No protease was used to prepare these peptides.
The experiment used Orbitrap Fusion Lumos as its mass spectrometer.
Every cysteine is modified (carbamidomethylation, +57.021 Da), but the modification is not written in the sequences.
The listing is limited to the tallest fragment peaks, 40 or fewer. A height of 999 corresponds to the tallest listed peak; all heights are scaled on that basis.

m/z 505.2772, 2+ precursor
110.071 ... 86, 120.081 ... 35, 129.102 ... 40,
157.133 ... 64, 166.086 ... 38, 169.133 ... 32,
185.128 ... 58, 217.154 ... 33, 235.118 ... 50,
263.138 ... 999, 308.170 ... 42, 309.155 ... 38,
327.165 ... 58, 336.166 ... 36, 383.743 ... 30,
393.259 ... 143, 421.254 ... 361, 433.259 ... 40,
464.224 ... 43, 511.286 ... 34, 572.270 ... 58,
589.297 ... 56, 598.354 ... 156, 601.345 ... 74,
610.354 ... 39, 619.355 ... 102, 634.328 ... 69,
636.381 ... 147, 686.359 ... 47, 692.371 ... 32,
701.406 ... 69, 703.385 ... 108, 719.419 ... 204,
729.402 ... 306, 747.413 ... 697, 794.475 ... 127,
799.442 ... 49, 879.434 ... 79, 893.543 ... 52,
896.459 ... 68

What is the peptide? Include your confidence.
1. IAVHPTQPF (0.99)

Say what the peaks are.
110.071 = H immonium, 120.081 = F immonium, 157.133 = a2, 166.086 = y1, 185.128 = b2, 235.118 = internal HP, 263.138 = y2, 308.170 = internal AVH, 309.155 = internal PTQ-H2O, 327.165 = internal PTQ, 336.166 = internal HPT, 393.259 = a4, 421.254 = b4, 464.224 = internal HPTQ, 572.270 = y5-NH3, 589.297 = y5, 601.345 = b6-H2O, 619.355 = b6, 719.419 = a7, 729.402 = b7-H2O, 747.413 = b7, 879.434 = y8-NH3, 896.459 = y8

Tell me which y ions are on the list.
y1, y2, y5 and y8.

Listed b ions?
b2, b4, b6 and b7.

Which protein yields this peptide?
Coatomer subunit beta' (COPB2, P35606, Homo sapiens), residues 105 to 113.